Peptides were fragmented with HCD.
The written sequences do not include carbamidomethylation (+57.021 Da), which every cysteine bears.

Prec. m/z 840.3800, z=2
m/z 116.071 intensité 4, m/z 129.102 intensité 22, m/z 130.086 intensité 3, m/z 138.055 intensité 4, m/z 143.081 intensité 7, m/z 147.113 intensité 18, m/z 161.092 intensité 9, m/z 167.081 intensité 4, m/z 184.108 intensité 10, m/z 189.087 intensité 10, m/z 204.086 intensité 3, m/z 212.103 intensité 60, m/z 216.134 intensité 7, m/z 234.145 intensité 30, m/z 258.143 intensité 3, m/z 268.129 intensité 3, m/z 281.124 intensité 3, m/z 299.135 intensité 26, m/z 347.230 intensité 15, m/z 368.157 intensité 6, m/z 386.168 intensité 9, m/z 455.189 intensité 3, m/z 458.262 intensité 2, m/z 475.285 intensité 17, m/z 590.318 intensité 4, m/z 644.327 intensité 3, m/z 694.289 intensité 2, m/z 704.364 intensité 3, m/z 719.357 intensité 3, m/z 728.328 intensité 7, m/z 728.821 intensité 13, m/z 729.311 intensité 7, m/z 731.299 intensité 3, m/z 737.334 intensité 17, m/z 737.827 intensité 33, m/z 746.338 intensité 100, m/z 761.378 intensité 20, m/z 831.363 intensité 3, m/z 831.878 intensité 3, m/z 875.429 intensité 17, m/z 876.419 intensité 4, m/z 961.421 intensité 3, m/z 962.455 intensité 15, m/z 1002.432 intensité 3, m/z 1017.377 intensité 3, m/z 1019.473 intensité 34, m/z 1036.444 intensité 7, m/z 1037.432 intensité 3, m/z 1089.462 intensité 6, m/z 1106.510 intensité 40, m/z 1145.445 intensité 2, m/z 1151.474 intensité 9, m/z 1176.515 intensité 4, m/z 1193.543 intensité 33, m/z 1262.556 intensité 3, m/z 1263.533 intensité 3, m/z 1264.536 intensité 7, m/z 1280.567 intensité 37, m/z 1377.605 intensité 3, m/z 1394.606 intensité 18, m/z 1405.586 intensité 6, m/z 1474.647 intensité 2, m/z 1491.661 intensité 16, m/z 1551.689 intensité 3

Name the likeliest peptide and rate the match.
STPNSSSGSNGNDQLSK 0.99

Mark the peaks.
y1-H2O 129.102, y1-NH3 130.086, y1 147.113, a2 161.092, internal PN-CO 184.108, b2 189.087, internal PN 212.103, y2-H2O 216.134, y2 234.145, a3 258.143, b3-H2O 268.129, internal PNS-H2O 281.124, internal PNS 299.135, y3 347.230, internal PNSS 386.168, y4-NH3 458.262, y4 475.285, y5 590.318, y6 704.364, y15-H2O++ 737.334, y15-NH3++ 737.827, y15++ 746.338, y7 761.378, p-H2O++ 831.363, y8 875.429, y9 962.455, y10-NH3 1002.432, y10 1019.473, y11 1106.510, y12-NH3 1176.515, y12 1193.543, y13-H2O 1262.556, y13-NH3 1263.533, y13 1280.567, y14-NH3 1377.605, y14 1394.606, y15-NH3 1474.647, y15 1491.661